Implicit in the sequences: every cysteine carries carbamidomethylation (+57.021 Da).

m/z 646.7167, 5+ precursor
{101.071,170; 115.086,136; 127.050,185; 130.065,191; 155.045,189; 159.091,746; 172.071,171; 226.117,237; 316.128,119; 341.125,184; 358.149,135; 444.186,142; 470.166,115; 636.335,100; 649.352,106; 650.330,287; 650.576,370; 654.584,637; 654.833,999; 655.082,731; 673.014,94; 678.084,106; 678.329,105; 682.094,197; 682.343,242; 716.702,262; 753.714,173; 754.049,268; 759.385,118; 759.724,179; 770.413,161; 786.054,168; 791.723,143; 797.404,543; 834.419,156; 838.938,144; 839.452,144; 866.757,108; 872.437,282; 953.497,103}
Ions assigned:
ion	m/z
y13(2+)	770.413
y14(2+) +H	838.938
y16(2+) +TQ	953.497
y18(3+) +NQ	716.702
y19(3+) +Q	759.385
y20(3+) +N	797.404
y22(3+) +PQ	872.437
b2 +GN	172.071
b3 +W	358.149
b2-NH3	155.045
b3-NH3	341.125
b4-NH3	470.166
imm. W	159.091
y19(3+) isotope	759.724
Peptide matches: {"GNWEQPQNQNQTQHKQRPQ[Deamidated]ATAEQIRL": 0.20, "GNWEQPQNQNQTQHKQ[Deamidated]RPQATAEQIRL": 0.15, "GNWEQPQNQNQTQHKQRPQATAEQ[Deamidated]IRL": 0.15}

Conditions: Taxon: Homo sapiens. Sample conditions: extract: diGly (K-epsilon-GG) ubiquitin remnant enrichment; method: triplex SILAC (light/medium/heavy), basic reversed-phase fractionation, Q Exactive; silac mix: light lenalidomide 1 uM, medium lenalidomide 0.1 uM, heavy DMSO; fraction: 8. Peptides were fragmented with HCD.